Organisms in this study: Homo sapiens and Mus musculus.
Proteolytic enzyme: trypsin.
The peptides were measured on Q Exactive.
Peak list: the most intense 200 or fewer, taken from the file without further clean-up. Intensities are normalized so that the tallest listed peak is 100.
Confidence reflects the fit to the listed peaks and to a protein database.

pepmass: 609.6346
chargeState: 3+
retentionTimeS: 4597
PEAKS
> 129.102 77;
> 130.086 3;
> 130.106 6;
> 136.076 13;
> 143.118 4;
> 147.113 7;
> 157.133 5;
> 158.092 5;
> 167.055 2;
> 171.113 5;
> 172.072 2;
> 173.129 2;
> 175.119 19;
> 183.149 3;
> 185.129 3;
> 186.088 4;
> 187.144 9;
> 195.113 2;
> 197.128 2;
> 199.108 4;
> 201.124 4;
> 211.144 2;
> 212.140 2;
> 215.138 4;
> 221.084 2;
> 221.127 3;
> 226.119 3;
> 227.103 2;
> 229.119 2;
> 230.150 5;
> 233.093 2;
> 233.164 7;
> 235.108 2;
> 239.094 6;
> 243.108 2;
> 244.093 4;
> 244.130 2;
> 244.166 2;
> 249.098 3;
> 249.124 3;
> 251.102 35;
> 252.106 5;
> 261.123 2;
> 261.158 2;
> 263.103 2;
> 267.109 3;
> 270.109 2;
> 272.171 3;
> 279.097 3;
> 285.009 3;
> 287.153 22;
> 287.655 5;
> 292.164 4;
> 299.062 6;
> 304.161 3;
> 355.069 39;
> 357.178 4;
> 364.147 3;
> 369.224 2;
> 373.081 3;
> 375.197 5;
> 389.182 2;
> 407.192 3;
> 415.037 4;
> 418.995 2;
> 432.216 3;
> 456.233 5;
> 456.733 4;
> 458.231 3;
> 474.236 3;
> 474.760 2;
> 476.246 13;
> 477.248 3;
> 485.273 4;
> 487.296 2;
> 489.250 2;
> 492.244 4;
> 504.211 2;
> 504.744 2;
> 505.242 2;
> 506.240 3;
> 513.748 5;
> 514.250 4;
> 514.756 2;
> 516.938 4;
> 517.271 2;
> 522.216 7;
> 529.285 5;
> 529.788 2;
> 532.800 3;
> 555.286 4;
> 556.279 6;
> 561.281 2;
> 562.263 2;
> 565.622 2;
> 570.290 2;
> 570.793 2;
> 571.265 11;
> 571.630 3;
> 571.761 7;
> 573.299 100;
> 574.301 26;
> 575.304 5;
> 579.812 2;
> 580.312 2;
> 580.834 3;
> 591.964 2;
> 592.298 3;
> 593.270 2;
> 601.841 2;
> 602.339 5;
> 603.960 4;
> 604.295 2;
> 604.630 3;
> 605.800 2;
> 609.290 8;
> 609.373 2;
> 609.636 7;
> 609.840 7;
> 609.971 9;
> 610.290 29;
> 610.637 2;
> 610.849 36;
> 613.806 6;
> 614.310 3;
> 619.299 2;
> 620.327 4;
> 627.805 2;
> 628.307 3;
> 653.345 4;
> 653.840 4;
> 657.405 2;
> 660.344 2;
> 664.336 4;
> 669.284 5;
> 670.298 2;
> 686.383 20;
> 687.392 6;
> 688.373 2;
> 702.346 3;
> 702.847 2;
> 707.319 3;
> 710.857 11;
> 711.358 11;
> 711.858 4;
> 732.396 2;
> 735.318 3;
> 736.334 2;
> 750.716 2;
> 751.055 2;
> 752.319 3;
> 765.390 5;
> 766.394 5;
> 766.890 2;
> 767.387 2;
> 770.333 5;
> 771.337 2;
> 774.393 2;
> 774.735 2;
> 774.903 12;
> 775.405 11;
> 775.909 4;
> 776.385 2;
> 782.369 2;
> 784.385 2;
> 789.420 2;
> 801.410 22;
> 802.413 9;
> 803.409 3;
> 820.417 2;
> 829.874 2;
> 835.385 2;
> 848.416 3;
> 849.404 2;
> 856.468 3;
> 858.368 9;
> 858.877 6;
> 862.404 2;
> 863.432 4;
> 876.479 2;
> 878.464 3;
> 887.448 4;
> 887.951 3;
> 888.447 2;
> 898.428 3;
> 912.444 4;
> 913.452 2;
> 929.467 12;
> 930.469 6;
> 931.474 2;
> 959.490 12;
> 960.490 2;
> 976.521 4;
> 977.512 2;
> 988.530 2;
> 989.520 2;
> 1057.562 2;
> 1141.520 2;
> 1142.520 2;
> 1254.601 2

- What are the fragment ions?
  175.119 y1 +R, 304.161 y2 +E, 375.197 y3 +A, 476.246 y4 +T, 573.299 y5 +P, 287.153 y5++, 686.383 y6 +L, 801.410 y7 +D, 929.467 y8 +Q, 1057.562 y9 +K, 529.285 y9++, 579.812 y10++ +T, 653.345 y11++ +F, 710.857 y12++ +D, 774.903 y13++ +K, 516.938 y13+++, 279.097 b2 +DY, 407.192 b3 +K, 522.216 b4 +D, 669.284 b5 +F, 770.333 b6 +T, 898.428 b7 +K, 513.748 b8++ +Q, 1141.520 b9 +D, 571.265 b9++, 1254.601 b10 +L, 627.805 b10++, 158.092 y1-NH3, 458.231 y4-H2O, 555.286 y5-H2O, 784.385 y7-NH3, 912.444 y8-NH3, 456.233 y8-H2O++, 702.346 y12-NH3++, 766.394 y13-NH3++, 389.182 b3-H2O, 504.211 b4-H2O, 752.319 b6-H2O, 504.744 b8-H2O++, 251.102 a2, 603.960 p-NH3+++, 609.636 p+++, 171.113 internal PT-CO, 183.149 internal LP-CO, 199.108 internal PT, 201.124 internal DL-CO, 211.144 internal LP, 212.140 internal TK-H2O, 221.127 internal FT-CO, 229.119 internal DL, 230.150 internal TK, 235.108 internal DF-CO, 244.093 internal QD, 244.130 internal KD, 249.124 internal FT, 263.103 internal DF, 292.164 internal YK, 357.178 internal QDL, 364.147 internal DFT, 485.273 internal KQDL, 492.244 internal KDFT, 136.076 Imm-Y, 252.106 a2 iso1, 287.655 y5++ iso1, 456.733 y8-H2O++ iso1, 477.248 y4 iso1, 505.242 b8-H2O++ iso1, 514.250 b8++ iso1, 514.756 b8++ iso2, 517.271 y13+++ iso1, 529.788 y9++ iso1, 574.301 y5 iso1, 575.304 y5 iso2, 580.312 y10++ iso1, 604.295 p-NH3+++ iso1, 604.630 p-NH3+++ iso2, 609.971 p+++ iso1, 628.307 b10++ iso1, 687.392 y6 iso1, 702.847 y12-NH3++ iso1, 711.358 y12++ iso1, 711.858 y12++ iso2, 766.890 y13-NH3++ iso1, 767.387 y13-NH3++ iso2, 771.337 b6 iso1, 775.405 y13++ iso1, 775.909 y13++ iso2, 802.413 y7 iso1, 803.409 y7 iso2, 913.452 y8-NH3 iso1, 930.469 y8 iso1, 931.474 y8 iso2, 1142.520 b9 iso1

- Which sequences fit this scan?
  DYKDFTKQDLPTAER - 99%